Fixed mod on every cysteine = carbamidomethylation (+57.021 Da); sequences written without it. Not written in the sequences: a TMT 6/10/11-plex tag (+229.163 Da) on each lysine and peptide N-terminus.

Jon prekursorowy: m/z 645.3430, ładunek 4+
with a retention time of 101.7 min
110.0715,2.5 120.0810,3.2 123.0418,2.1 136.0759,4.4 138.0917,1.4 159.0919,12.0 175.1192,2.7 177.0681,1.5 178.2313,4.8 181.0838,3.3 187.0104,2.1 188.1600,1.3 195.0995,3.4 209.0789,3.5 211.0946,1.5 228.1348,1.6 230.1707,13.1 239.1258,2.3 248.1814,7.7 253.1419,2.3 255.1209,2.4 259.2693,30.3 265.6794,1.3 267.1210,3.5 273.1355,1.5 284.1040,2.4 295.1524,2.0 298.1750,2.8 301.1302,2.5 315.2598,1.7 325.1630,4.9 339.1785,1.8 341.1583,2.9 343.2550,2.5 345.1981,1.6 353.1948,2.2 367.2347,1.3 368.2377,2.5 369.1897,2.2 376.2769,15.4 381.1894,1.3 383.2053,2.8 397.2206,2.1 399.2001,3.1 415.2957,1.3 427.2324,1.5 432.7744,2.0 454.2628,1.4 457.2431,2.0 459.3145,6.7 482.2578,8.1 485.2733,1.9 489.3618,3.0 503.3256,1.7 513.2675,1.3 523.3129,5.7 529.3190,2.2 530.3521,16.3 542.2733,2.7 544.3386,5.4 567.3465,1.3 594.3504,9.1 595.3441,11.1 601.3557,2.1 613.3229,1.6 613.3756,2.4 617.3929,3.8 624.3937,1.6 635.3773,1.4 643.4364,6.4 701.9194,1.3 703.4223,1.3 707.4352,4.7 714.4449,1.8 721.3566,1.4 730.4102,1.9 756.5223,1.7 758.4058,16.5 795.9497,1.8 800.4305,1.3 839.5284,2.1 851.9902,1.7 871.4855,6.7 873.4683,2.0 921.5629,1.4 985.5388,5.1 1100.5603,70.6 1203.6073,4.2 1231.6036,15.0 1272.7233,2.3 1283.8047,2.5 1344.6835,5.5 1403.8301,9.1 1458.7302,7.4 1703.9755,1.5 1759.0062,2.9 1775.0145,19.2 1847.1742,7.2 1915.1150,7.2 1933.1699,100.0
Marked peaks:
- 376.2769: y1 +K
- 523.3129: y2 +M(+15.99)
- 594.3504: y3 +A
- 707.4352: y4 +L
- 345.1981: b1 +D
- 482.2578: b2 +H
- 595.3441: b3 +L
- 298.1750: b3++
- 758.4058: b4 +Y
- 871.4855: b5 +L
- 985.5388: b6 +N
- 1100.5603: b7 +D
- 1231.6036: b8 +M
- 1344.6835: b9 +L
- 1458.7302: b10 +N
- 459.3145: y2-CH4SO
- 530.3521: y3-CH4SO
- 643.4364: y4-CH4SO
- 756.5223: y5-CH4SO
- 542.2733: b7-NH3++
- 721.3566: b10-NH3++
- 454.2628: a2
- 567.3465: a3
- 730.4102: a4
- 1203.6073: a8
- 110.0715: Imm-H
- 136.0759: Imm-Y
- 159.0919: Imm-W
- 230.1707: whole tag
Shortlist:
1) DHLYLNDMLNWNLLAM(+15.99)K (0.99)
Mods: oxidation on M16
Molecular formula: C111[13C]8H186N26[15N]2O31S2
Calculated monoisotopic mass: 2577.3489 Da
Precursor mass error: -2.3 ppm
Bonds covered: 14 of 16
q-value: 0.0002
From protein: Uncharacterized protein YuzM (yuzM, C0H3R1)
Residues: 18-34
Order not shown by the fragments: W11-L13

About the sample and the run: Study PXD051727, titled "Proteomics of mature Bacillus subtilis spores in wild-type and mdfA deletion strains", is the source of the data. Species sampled: Bacillus subtilis PY79. The protease used was trypsin. Instrument of acquisition: Orbitrap Fusion.